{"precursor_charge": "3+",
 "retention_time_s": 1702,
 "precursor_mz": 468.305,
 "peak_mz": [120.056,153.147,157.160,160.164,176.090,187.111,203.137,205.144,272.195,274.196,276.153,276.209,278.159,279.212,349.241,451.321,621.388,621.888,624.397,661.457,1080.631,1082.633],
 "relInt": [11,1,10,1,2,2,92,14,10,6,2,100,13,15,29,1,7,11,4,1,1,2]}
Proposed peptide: [TMTpro]-RPPSPIK[TMTpro]
Confidence: likely, 75%
Also possible: [TMTpro]-RPPSPLK[TMTpro], long shot, 10%
Fragment assignments for the first candidate: 451.321 (y1+); 661.457 (y3+); 274.196 (y2-NH3++)

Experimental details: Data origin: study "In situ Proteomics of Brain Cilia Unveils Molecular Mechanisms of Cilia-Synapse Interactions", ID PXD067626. Organism of origin: Mus musculus. Cleaved with trypsin. Precursors were fragmented using HCD.